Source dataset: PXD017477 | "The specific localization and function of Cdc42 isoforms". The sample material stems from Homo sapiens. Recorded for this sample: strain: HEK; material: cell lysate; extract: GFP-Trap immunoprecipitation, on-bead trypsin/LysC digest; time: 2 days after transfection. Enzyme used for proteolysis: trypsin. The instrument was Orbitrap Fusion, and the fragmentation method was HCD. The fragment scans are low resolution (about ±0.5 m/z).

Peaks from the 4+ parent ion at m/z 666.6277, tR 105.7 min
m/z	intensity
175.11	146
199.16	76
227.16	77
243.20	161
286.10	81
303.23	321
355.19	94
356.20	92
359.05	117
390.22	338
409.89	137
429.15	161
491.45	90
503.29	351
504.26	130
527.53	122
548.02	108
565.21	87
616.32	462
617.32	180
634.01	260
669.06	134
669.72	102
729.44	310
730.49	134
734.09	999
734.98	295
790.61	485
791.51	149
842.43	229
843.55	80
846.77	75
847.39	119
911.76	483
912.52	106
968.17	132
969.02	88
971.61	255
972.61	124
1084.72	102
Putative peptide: RTPLHAAAYLGDAEIIELLILSGAR
ID confidence: 99%
Modified residues: none | Chemical formula: C120H199N33O35 | Theoretical neutral mass: 2662.4806 Da | Error: +0.4 ppm | Share of listed intensity explained: 80% | Bond coverage: 16 of 24 | Protein match: Serine/threonine-protein phosphatase 6 regulatory ankyrin repeat subunit A (ANKRD28, O15084) | Species: Homo sapiens | Precursor neutral mass: 2662.482 Da
Peak labels:
175.11	146	y1
199.16	76	unknown
227.16	77	unknown
243.20	161	unknown
286.10	81	y3-NH3
303.23	321	y3
355.19	94	b3
356.20	92	unknown
359.05	117	unknown
390.22	338	y4
409.89	137	b8++
429.15	161	unknown
491.45	90	b9++
503.29	351	y5
504.26	130	y5 isotope
527.53	122	b15+++
548.02	108	b10++
565.21	87	b16+++
616.32	462	y6
617.32	180	y6 isotope
634.01	260	b12++
669.06	134	unknown
669.72	102	b13++
729.44	310	y7
730.49	134	y7 isotope
734.09	999	b14++
734.98	295	unknown
790.61	485	b15++
791.51	149	unknown
842.43	229	y8 or y16++
843.55	80	unknown
846.77	75	unknown
847.39	119	b16++
911.76	483	b17++
912.52	106	unknown
968.17	132	b18++
969.02	88	unknown
971.61	255	y9
972.61	124	y9 isotope
1084.72	102	y10